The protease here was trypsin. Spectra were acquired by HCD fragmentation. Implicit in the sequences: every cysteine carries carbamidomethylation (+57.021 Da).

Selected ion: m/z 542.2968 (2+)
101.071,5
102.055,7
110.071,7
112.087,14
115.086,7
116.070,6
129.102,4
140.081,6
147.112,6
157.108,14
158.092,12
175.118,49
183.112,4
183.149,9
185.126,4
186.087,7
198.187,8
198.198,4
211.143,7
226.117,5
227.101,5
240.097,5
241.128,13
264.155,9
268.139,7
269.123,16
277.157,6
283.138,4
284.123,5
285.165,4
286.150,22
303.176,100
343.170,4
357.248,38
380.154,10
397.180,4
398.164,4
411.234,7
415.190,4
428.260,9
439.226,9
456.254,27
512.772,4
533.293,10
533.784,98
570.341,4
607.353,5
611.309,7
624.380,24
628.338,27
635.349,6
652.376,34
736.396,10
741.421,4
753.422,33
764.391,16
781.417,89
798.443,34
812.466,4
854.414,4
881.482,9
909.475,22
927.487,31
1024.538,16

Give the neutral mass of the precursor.
Using (m/z − 1.00728) × 2, the mass is 1082.579 Da.

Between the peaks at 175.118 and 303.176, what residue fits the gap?
They sit 128.058 apart, and that matches glutamine (Q) (residue mass 128.059).

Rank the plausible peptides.
REGLPVEQR, confident

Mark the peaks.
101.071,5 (immonium Q)
102.055,7 (immonium E)
110.071,7 (n/a)
112.087,14 (immonium R-NH3)
115.086,7 (n/a)
116.070,6 (n/a)
129.102,4 (n/a)
140.081,6 (n/a)
147.112,6 (n/a)
157.108,14 (y1-H2O)
158.092,12 (y1-NH3)
175.118,49 (y1)
183.112,4 (n/a)
183.149,9 (int LP-CO)
185.126,4 (n/a)
186.087,7 (n/a)
198.187,8 (n/a)
198.198,4 (n/a)
211.143,7 (int LP)
226.117,5 (n/a)
227.101,5 (n/a)
240.097,5 (n/a)
241.128,13 (n/a)
264.155,9 (n/a)
268.139,7 (b2-H2O)
269.123,16 (b2-NH3)
277.157,6 (b5++)
283.138,4 (n/a)
284.123,5 (n/a)
285.165,4 (y2-H2O)
286.150,22 (b2)
303.176,100 (y2)
343.170,4 (b3)
357.248,38 (n/a)
380.154,10 (n/a)
397.180,4 (n/a)
398.164,4 (n/a)
411.234,7 (n/a)
415.190,4 (y3-NH3)
428.260,9 (a4)
439.226,9 (b4-NH3)
456.254,27 (b4)
512.772,4 (n/a)
533.293,10 (prec-H2O++)
533.784,98 (prec-NH3++)
570.341,4 (n/a)
607.353,5 (n/a)
611.309,7 (y5-NH3)
624.380,24 (a6)
628.338,27 (y5)
635.349,6 (b6-NH3)
652.376,34 (b6)
736.396,10 (n/a)
741.421,4 (y6)
753.422,33 (a7)
764.391,16 (b7-NH3)
781.417,89 (b7)
798.443,34 (y7)
812.466,4 (n/a)
854.414,4 (n/a)
881.482,9 (a8)
909.475,22 (b8)
927.487,31 (y8)
1024.538,16 (n/a)

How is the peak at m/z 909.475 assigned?
That's b8 at m/z 909.475, in other words the first 8 residues (REGLPVEQ), charge 1+.

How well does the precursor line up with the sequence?
The computed m/z is 542.2989; the error is therefore -3.9 ppm.

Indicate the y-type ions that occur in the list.
y1, y2, y5, y6, y7 and y8.

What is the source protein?
Alpha-ketoglutarate-dependent dioxygenase FTO (FTO, Q9C0B1), residues 423 to 431.